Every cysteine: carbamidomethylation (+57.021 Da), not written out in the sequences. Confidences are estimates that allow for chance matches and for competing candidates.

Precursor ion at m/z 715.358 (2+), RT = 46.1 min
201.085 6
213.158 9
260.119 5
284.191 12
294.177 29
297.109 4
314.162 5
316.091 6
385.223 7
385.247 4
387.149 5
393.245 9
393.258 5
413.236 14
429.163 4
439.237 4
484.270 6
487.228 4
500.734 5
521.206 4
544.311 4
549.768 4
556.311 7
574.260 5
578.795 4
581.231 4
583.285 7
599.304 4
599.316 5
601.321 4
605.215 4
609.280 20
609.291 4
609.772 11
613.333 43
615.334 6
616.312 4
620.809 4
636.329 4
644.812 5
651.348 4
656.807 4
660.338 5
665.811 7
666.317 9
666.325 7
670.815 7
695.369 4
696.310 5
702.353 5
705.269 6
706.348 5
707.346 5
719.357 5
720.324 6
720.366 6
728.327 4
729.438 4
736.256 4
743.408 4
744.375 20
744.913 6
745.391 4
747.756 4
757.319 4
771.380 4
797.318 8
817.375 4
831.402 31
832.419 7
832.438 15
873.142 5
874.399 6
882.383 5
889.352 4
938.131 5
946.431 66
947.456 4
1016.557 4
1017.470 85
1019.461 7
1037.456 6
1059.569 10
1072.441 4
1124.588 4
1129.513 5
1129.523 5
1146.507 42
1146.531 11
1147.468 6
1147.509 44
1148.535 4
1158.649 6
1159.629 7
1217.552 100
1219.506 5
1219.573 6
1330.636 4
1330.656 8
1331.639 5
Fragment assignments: 201.085 = internal AE, 213.158 = b2, 284.191 = b3, 294.177 = y2, 387.149 = internal AEAD, 393.245 = y3, 413.236 = b4, 484.270 = b5, 500.734 = y9-NH3++, 556.311 = y4, 599.304 = b6, 609.280 = y11++, 613.333 = y5, 656.807 = y12-H2O++, 665.811 = y12++, 666.317 = y12++ isotope, 706.348 = prec-H2O++, 744.375 = y6, 817.375 = b8, 831.402 = y7, 874.399 = b9, 946.431 = y8, 1017.470 = y9, 1019.461 = b10-H2O, 1037.456 = b10, 1146.507 = y10, 1147.509 = y10 isotope, 1217.552 = y11, 1330.636 = y12, 1331.639 = y12 isotope
Best candidate: VLAEADSMGYVFK [very strong]
Monoisotopic mass: 1428.6959 Da
Intensity explained: 62%
Backbone bonds with an ion: 11 of 12
From protein: Glutamine synthetase (NEF87_001499, A0ABY6HRL2)
Protein positions: 106-118
Order not shown by the fragments: F12-K13

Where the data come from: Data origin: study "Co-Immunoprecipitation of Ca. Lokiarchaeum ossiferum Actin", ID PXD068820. The sample is from Candidatus Lokiarchaeum ossiferum. Experimental condition: material: formaldehyde-crosslinked cell lysate; treatment: anti-Lokiactin antibody pull-down; extract: immunoprecipitation, on-bead digest. Protease used: trypsin. Instrument of acquisition: timsTOF HT.